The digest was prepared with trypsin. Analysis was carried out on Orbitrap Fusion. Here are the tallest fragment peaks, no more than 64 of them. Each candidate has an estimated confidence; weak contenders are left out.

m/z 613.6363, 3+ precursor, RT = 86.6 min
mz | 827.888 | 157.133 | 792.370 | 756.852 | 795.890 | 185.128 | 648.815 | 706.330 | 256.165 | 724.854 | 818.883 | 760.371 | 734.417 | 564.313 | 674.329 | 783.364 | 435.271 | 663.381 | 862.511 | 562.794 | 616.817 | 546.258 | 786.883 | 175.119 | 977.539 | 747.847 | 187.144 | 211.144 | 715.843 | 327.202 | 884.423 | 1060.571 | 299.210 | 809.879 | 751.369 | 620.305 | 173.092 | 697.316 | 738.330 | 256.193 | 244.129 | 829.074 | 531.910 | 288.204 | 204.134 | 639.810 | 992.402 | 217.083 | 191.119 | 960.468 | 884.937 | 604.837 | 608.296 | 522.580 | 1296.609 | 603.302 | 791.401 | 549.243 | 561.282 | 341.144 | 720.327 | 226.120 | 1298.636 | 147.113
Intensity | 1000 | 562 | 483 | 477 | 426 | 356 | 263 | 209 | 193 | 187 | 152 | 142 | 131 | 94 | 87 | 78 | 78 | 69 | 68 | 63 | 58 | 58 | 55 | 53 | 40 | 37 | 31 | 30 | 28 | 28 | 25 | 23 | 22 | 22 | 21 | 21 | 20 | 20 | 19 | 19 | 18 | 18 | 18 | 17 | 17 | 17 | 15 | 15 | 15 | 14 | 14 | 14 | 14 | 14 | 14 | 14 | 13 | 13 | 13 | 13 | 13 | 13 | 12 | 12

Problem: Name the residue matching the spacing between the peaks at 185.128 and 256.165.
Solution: Difference 71.037, in line with alanine (A) (residue mass 71.037).

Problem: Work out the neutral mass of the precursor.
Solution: Neutral mass: 1837.887 Da; formula: (m/z − 1.00728) × 3.

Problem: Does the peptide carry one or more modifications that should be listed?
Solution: Yes, it has oxidation on M9.

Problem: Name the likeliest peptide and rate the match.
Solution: ALAATDGDM(ox)DKAVEFLR
Chance of being right: 0.99

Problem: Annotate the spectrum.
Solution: a2 157.13, int(AT) 173.09, y1 175.12, b2 185.13, int(TD) 217.08, int(DK) 244.13, b3 256.17, y2 288.20, a4 299.21, b4 327.20, y3 435.27, y9²⁺ 562.79, y4 564.31, y11-CH4SO²⁺ 616.82, y10²⁺ 620.31, y11-H2O²⁺ 639.81, y11²⁺ 648.82, y5 663.38, y12-CH4SO²⁺ 674.33, b8-H2O 697.32, y12²⁺ 706.33, y13-CH4SO²⁺ 724.85, y6 734.42, y13-H2O²⁺ 747.85, y13²⁺ 756.85, y14-CH4SO²⁺ 760.37, y14-H2O²⁺ 783.36, y14²⁺ 792.37, y15-CH4SO²⁺ 795.89, y15-H2O²⁺ 818.88, y15²⁺ 827.89, y7 862.51, y16²⁺ 884.42, y8 977.54, y9-CH4SO 1060.57

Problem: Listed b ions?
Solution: b2, b3 and b4.

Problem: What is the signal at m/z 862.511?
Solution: m/z 862.511 corresponds to y7, i.e. the last 7 residues (KAVEFLR), charge 1+.